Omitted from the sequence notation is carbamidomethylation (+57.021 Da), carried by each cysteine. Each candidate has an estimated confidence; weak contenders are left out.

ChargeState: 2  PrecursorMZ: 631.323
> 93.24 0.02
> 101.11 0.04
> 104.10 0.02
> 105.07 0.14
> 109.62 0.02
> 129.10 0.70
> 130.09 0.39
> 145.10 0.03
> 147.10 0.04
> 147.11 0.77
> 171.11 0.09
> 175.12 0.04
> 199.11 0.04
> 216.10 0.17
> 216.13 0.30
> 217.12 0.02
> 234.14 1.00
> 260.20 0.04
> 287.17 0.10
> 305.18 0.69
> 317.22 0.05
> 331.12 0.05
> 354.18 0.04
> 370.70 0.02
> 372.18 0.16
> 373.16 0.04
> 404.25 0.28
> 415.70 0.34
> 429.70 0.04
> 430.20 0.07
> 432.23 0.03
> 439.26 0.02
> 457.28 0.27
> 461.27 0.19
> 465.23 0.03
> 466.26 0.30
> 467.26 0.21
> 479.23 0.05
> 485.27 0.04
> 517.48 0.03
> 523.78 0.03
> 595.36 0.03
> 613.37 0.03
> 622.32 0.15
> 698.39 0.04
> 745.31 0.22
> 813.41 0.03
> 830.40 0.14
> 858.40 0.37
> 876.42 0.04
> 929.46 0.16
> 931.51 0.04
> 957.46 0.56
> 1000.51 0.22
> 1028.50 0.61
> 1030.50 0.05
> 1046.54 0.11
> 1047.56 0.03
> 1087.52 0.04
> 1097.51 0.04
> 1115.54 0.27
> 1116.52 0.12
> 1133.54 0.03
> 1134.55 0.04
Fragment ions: {"147.11": "y1 +K", "234.14": "y2 +S", "305.18": "y3 +A", "404.25": "y4 +V", "466.26": "y8^2+", "1046.54": "y9 +D", "216.10": "b2 +SQ", "331.12": "b3 +D", "745.31": "b6 +ERE", "373.16": "b6^2+", "858.40": "b7 +I", "429.70": "b7^2+", "957.46": "b8 +V", "479.23": "b8^2+", "1028.50": "b9 +A", "1115.54": "b10 +S", "129.10": "y1-H2O", "130.09": "y1-NH3", "216.13": "y2-H2O", "217.12": "y2-NH3", "287.17": "y3-H2O", "1097.51": "b10-H2O", "830.40": "a7", "929.46": "a8", "1000.51": "a9", "622.32": "precursor-H2O^2+", "171.11": "int VA", "101.11": "Imm-K"}
Proposed sequence: SQDEREIVASK [95%]
Modified residues: none
Calculated monoisotopic mass: 1260.6310 Da
Explained intensity: 76%
Source protein: Bifunctional DNA-directed RNA polymerase subunit beta-beta' (rpoBC, O25806)
Organism: Helicobacter pylori
Order not shown by the fragments: S1-Q2, E4-E6

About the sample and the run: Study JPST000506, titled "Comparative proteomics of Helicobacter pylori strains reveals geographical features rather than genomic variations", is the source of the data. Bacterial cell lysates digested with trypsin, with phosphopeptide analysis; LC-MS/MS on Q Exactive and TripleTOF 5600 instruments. Sample conditions: organism: Helicobacter pylori. The digesting enzyme was trypsin.